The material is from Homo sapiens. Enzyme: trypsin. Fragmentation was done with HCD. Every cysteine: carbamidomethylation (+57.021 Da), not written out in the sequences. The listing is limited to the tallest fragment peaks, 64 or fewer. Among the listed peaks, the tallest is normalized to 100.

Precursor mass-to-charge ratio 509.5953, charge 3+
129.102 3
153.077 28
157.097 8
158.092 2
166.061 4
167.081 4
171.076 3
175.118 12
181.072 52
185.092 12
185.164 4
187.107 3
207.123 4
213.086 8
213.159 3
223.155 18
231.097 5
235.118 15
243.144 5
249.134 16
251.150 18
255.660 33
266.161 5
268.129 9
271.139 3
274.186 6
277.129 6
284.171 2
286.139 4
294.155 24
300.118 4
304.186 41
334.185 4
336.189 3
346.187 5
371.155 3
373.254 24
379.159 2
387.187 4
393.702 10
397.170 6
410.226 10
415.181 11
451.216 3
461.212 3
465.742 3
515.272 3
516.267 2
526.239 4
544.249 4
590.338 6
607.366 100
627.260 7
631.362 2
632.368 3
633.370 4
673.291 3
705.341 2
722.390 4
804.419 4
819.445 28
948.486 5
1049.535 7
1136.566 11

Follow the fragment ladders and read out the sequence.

Precursor: m/z 509.5953; charge: 3+; neutral mass: 1525.764 Da.

y series | from C-terminus | start H2O + H+ (19.018):
y1 175.118: +156.100 = R
y2 274.186: +99.068 = V
y3 373.254: +99.068 = V
y5 607.366: +234.112 = maybe A + Y, or F + S, or H + P; order not shown
y6 722.390: +115.024 = D
y7 819.445: +97.055 = P
y8 948.486: +129.041 = E
y9 1049.535: +101.049 = T
y10 1136.566: +87.031 = S
Gap from the last y ion to MH+: 390.21 = a stretch that the mass alone does not identify

The b ladder begins at 1.007 (a proton) and is read from the N-terminus:
b1 181.072: +180.065 = H with the terminal +43.01
b2 294.155: +113.083 = L/I

From b 294.155, y 1136.566 and the neutral mass: 97.06 = P

Together the steps give (carb)-HLPSTEPD[gap 234.112]VVR, with each open stretch written as its mass. Leu and Ile weigh the same, so both are written L.

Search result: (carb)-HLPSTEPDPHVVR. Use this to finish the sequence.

- PH: calculated 234.112, observed 234.112
Its calculated mass is 1525.764 Da, and the precursor gives 1525.764.

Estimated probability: 99%
Marked peaks:
- y5, 607.366
- b1, 181.072
- y5++, 304.186
- y4++, 255.660
- a1, 153.077
- y7, 819.445
- y3, 373.254
- b2, 294.155
- int PH, 235.118
- y1, 175.118
- int PS, 185.092
- y10, 1136.566
- int PSTE, 415.181
- y7++, 410.226
- int PST-H2O, 268.129
- int PS-CO, 157.097
- int PD, 213.086
- int PSTEPD, 627.260
- y9, 1049.535
- y2, 274.186
- y5-NH3, 590.338
- int TE, 231.097
- a2, 266.161
- y8, 948.486
- int PST, 286.139
- int PS-H2O, 167.081
- y6, 722.390
- int PH-CO, 207.123
- int PHV, 334.185
- y8-H2O++, 465.742
- y9-H2O++, 516.267
- y1-NH3, 158.092